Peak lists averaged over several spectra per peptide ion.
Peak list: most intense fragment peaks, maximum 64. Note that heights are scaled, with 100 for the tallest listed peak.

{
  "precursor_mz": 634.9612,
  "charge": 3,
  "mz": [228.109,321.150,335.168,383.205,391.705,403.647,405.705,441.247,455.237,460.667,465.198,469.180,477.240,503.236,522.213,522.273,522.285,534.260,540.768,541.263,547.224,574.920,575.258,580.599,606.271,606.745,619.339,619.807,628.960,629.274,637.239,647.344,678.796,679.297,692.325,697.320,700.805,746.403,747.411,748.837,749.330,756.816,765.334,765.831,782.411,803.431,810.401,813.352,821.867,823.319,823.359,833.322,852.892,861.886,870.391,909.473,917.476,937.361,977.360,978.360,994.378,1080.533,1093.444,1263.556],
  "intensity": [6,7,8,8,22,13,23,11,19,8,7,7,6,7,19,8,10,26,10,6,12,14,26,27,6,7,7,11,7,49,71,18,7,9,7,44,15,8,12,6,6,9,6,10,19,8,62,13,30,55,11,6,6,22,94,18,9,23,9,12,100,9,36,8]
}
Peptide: YPIEHGIVGNWDGM(ox)EK(ac) (confident, 99%)
Molecular formula: C85H123N21O27S
Calculated monoisotopic mass: 1901.8618 Da
Share of listed intensity explained: 77%
Order not shown by the fragments: M14-K16
Explained peaks: 465.198 = y_3, 522.213 = y_4, 637.239 = y_5, 823.319 = y_6, 937.361 = y_7, 469.180 = y_7^2+, 994.378 = y_8, 1093.444 = y_9, 547.224 = y_9^2+, 1263.556 = y_11, 700.805 = y_12^2+, 765.334 = y_13^2+, 821.867 = y_14^2+, 870.391 = y_15^2+, 580.599 = y_15^3+, 503.236 = b_4, 697.320 = b_6, 810.401 = b_7, 405.705 = b_7^2+, 909.473 = b_8, 455.237 = b_8^2+, 1080.533 = b_10, 540.768 = b_10^2+, 403.647 = y_6-NH3^2+, 460.667 = y_7-NH3^2+, 977.360 = y_8-NH3, 756.816 = y_13-NH3^2+, 813.352 = y_14-NH3^2+, 861.886 = y_15-NH3^2+, 782.411 = a_7, 629.274 = precursor-NH3^3+, 477.240 = int PIEH, 534.260 = int PIEHG, 647.344 = int PIEHGI, 541.263 = b_10^2+ isotope, 765.831 = y_13^2+ isotope

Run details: The sample under study is from Zea mays. The spectra were recorded with CID fragmentation.